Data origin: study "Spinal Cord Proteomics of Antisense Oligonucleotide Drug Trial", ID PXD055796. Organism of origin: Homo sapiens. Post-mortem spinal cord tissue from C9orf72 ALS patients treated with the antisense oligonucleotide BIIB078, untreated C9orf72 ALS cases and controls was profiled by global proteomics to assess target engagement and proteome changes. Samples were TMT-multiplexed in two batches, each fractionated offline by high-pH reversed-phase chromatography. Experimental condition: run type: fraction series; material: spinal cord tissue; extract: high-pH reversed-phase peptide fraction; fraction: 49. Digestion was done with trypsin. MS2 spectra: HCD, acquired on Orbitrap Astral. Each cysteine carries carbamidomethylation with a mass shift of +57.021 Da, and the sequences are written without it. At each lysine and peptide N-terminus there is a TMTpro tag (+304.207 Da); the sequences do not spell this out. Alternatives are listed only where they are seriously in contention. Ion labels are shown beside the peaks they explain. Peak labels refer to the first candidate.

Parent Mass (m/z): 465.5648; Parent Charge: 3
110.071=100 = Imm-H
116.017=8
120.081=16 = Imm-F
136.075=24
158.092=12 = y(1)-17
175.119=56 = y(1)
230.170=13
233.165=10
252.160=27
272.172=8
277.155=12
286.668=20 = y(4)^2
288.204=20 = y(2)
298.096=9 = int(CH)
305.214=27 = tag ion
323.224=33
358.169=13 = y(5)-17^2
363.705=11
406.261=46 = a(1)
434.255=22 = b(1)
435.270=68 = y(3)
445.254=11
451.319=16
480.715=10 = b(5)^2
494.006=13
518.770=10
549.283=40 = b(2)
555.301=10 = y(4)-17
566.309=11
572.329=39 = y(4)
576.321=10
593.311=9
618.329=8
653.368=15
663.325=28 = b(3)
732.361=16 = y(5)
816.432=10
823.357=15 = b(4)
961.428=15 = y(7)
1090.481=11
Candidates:
1) EDNCHFLR [firm]
Mods: only the fixed ones; Elemental formula: C53[13C]7H92N16[15N]2O18S; Theoretical neutral mass: 1393.6733 Da; Order taken from the database: none